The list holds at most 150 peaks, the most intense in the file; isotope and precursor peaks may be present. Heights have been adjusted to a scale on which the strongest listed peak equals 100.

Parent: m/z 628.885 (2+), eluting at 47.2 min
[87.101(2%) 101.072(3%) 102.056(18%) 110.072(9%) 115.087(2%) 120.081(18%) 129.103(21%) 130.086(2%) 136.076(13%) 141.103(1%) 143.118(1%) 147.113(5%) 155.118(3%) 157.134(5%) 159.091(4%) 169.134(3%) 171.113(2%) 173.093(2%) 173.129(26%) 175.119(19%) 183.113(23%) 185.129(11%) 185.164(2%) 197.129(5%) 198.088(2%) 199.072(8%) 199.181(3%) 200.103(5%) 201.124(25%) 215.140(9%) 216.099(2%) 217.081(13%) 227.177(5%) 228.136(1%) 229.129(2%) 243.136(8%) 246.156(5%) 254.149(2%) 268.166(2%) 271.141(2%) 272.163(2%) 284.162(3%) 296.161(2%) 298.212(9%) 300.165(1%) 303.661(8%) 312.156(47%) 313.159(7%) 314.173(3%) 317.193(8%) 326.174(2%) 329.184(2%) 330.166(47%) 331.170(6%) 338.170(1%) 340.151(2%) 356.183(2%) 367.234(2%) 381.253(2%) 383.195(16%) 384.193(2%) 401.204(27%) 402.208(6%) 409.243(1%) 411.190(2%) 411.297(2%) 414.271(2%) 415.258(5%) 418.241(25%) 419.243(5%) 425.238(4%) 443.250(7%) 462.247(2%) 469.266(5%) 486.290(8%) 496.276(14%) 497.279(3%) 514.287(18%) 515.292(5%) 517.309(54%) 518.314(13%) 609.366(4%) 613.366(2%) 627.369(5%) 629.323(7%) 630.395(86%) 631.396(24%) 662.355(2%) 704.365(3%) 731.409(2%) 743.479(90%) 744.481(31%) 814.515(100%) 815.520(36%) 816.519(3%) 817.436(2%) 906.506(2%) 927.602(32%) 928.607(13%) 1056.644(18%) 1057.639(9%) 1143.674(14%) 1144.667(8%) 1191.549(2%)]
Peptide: LSELAILVTAAR
Match confidence: 0.99
Also possible: nothing close
Mods: none
Molecular formula: C56H101N15O17
Calculated mass: 1255.7500 Da
Matched intensity: 74%
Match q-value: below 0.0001
Measured neutral mass: 1255.755 Da
Stretches of unproven order: none
Explained peaks: 102.056 imm E, 157.134 internal LA-CO, 173.093 internal TA, 173.129 a2, 175.119 y1, 183.113 b2-H2O, 185.129 internal LA, 199.072 internal SE-H2O, 199.181 internal IL-CO, 201.124 b2, 215.140 internal EL-CO, 217.081 internal SE, 227.177 internal IL, 229.129 y2-NH3, 243.136 internal EL, 246.156 y2, 254.149 internal VTA-H2O, 272.163 internal VTA, 296.161 internal ELA-H2O, 298.212 internal LAI, 300.165 y3-NH3, 312.156 b3-H2O, 313.159 b3-H2O 13C, 314.173 internal ELA, 317.193 y3, 330.166 b3, 331.170 b3 13C, 401.204 internal SELA, 402.208 internal SELA 13C, 411.297 internal LAIL, 415.258 a4, 418.241 y4, 419.243 y4 13C, 425.238 b4-H2O, 443.250 b4, 486.290 a5, 496.276 b5-H2O, 497.279 b5-H2O 13C, 514.287 b5, 515.292 b5 13C, 517.309 y5, 518.314 y5 13C, 609.366 b6-H2O, 613.366 y6-NH3, 743.479 y7, 744.481 y7 13C, 814.515 y8, 815.520 y8 13C, 816.519 y8 13C2, 927.602 y9, 928.607 y9 13C, 1056.644 y10, 1057.639 y10 13C, 1143.674 y11

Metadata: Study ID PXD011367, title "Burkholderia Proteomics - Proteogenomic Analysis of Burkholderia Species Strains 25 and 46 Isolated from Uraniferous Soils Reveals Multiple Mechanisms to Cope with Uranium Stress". The sample was prepared from Burkholderia sp. H5.7(2011). The sample: strain: SRS-46; genome: SAMN08567954; material: cells; treatment: uranyl nitrate; dose: 1000 µM uranium; time: 1 day; medium: 4 M medium with 0.04% yeast extract. The proteins underwent trypsin digestion. Spectra from Q Exactive.